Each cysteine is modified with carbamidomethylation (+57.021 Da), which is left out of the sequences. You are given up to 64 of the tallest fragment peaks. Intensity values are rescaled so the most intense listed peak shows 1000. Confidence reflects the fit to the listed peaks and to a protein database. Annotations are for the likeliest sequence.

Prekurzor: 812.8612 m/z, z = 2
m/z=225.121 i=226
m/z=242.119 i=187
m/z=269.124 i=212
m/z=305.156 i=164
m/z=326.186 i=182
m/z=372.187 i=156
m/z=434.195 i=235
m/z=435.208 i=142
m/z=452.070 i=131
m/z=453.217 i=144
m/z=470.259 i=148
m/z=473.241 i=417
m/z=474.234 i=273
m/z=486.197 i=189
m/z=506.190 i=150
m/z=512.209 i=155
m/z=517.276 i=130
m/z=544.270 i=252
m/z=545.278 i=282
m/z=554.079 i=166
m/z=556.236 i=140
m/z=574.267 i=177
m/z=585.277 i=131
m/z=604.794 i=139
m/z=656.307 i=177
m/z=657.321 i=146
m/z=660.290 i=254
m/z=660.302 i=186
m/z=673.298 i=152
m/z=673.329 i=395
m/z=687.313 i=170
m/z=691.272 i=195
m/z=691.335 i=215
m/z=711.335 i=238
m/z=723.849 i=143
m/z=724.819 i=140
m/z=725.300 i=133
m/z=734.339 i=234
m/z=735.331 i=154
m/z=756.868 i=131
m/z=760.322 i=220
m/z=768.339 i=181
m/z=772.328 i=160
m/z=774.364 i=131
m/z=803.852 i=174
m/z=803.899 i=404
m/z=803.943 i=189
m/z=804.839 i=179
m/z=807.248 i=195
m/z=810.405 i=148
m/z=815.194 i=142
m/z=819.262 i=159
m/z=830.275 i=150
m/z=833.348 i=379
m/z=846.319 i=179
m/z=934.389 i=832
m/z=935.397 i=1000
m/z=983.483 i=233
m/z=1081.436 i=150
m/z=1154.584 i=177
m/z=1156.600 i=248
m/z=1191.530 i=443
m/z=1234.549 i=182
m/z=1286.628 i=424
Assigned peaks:
434.20,b4
473.24,y4
544.27,y5
574.27,b6-H2O
656.31,y6-NH3
660.30,y12^2
673.33,y6
691.34,b7
724.82,y13-H2O^2
768.34,y14-H2O^2
774.36,b8-H2O
803.85,parent-H2O^2
833.35,y7
934.39,y8
935.40,b9-NH3
1081.44,b10
1191.53,y11
What it could be:
#1 ASFQGTVTCEAPNSR (85%)
Mods: only the fixed ones | Elemental formula: C66H105N21O25S | Backbone bonds with an ion: 7 of 14 | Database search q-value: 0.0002 | Measured neutral mass: 1623.708 Da

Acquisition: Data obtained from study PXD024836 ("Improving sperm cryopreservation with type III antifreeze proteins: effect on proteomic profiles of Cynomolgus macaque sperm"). The sample: organism: Macaca fascicularis; material: sperm. Proteins were proteolysed with trypsin. Measured on timsTOF Pro.